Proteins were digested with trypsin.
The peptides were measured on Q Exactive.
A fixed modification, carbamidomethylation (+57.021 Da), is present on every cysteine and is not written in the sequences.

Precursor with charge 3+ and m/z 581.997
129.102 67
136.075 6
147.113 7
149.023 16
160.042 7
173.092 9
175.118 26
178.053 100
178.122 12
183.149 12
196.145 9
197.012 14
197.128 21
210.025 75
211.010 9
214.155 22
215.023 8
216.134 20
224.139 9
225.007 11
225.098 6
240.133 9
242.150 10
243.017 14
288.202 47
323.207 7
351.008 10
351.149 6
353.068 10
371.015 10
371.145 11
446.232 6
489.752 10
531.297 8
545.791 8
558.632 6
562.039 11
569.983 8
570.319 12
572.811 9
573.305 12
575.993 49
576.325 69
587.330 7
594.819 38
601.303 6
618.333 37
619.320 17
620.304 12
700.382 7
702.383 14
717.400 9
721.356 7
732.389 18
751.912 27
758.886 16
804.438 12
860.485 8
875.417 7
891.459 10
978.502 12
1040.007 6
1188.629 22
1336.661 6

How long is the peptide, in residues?
It has 16 residues.

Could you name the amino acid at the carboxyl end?
Residue: arginine (R).

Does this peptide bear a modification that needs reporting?
None.

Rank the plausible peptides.
QLVSKPLSSSVSNNKR
Chance of being right: 0.99
Runners-up: n/a

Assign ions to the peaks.
  175.118 y1+
  531.297 y4+
  618.333 y5+
  717.400 y6+
  804.438 y7+
  891.459 y8+
  446.232 y8++
  978.502 y9+
  489.752 y9++
  1188.629 y11+
  594.819 y11++
  702.383 y13++
  751.912 y14++
  242.150 b2+
  601.303 y5-NH3+
  700.382 y6-NH3+
  224.139 b2-H2O+
  323.207 b3-H2O+
  214.155 a2+
  575.993 parent-H2O+++
  576.325 parent-NH3+++

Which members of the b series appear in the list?
b2.

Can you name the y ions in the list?
y1, y4, y5, y6, y7, y8, y9, y11, y13 and y14.

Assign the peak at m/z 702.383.
That peak, m/z 702.383, is y13++: the last 13 residues (SKPLSSSVSNNKR), charge 2+.